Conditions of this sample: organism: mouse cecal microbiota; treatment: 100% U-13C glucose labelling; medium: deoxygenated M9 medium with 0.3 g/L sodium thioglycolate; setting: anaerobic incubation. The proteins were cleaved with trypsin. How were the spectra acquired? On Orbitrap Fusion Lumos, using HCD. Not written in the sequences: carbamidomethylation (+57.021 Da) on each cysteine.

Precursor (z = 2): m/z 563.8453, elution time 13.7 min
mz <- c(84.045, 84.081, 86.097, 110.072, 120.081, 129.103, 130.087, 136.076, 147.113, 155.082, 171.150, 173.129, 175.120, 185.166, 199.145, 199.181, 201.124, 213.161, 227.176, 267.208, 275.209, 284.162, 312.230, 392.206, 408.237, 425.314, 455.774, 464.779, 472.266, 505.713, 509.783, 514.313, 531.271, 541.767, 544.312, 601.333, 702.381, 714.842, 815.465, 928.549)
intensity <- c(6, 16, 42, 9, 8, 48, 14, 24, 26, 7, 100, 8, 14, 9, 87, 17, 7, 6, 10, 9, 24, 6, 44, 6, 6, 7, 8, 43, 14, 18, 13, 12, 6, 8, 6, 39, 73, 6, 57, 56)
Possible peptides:
1. VVILTGGPDKK, 99%
Monoisotopic mass: 1125.6758 Da; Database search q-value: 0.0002; Precursor neutral mass: 1125.676 Da; Order taken from the database: G7-D9
Identified fragments: a2 171.150; b2 199.145; y7 702.381; y8 815.465; y9 928.549; y1-H2O 129.103; b3 312.230; y9++ 464.779; Imm-L/I 86.097; y6 601.333; y1 147.113; y2 275.209; internal IL-CO 199.181; Imm-K-NH3 84.081; y1-NH3 130.087; y10++ 514.313; internal IL 227.176; internal VI-CO 185.166; y9-H2O++ 455.774; internal GP 155.082; b4 425.314; y5 544.312; internal VI 213.161; y8++ 408.237